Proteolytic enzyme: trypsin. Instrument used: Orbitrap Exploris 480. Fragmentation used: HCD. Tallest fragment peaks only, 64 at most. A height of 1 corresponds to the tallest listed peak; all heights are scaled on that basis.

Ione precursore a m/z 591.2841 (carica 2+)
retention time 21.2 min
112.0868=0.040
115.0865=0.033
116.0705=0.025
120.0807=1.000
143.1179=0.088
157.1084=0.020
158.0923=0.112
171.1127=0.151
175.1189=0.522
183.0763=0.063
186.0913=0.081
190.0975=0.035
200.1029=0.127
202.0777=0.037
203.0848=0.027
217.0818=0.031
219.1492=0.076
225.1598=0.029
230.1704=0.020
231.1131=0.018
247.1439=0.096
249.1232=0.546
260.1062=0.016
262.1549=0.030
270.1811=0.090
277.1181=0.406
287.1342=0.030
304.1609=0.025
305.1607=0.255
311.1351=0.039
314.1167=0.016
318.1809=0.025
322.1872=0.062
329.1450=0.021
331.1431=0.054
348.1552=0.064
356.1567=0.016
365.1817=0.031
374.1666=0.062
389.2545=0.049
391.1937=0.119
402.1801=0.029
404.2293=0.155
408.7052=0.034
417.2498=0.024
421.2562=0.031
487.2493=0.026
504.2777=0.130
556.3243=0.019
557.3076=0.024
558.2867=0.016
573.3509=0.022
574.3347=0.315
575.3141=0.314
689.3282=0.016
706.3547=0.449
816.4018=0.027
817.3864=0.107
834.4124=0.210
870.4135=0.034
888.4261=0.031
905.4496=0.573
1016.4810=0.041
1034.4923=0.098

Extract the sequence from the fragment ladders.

Precursor neutral mass is 1180.554 Da (m/z 591.2841, charge state 2+).

y-ion series, C-terminus onward, starting at 19.018 (water plus a proton):
y1 175.1189: +156.1011 = R
y2 304.1609: +129.0420 = E
y3 391.1937: +87.0328 = S
y4 504.2777: +113.0840 = L/I
y5 575.3141: +71.0364 = A
y6 706.3547: +131.0406 = M
y7 834.4124: +128.0577 = Q
y8 905.4496: +71.0372 = A
y9 1034.4923: +129.0427 = E
Whole peptide (MH+) minus the last y ion: 147.07 = F

b ladder, read from the N-terminal end, beginning with a proton (1.007):
b2 277.1181: +276.1108 = maybe E + F; order not shown
b3 348.1552: +71.0371 = A

The sequence assigned to this spectrum is FEAQMALSER, and its computed mass is 1180.555 Da. The steps do not tell L from I, so the letters chosen there are not shown by the ladders.

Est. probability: 99%
Labelled peaks:
175.1189 → y1
304.1609 → y2
391.1937 → y3
504.2777 → y4
575.3141 → y5
706.3547 → y6
834.4124 → y7
905.4496 → y8
1034.4923 → y9
277.1181 → b2
348.1552 → b3
157.1084 → y1-H2O
158.0923 → y1-NH3
287.1342 → y2-NH3
374.1666 → y3-NH3
487.2493 → y4-NH3
557.3076 → y5-H2O
558.2867 → y5-NH3
689.3282 → y6-NH3
816.4018 → y7-H2O
817.3864 → y7-NH3
408.7052 → y7-H2O++
888.4261 → y8-NH3
1016.4810 → y9-H2O
249.1232 → a2
200.1029 → AQ internal
203.0848 → MA internal
217.0818 → SE internal
260.1062 → QM internal
311.1351 → EAQ-H2O internal
329.1450 → EAQ internal
331.1431 → AQM internal
402.1801 → AQMA internal
112.0868 → imm(R-NH3)
120.0807 → imm(F)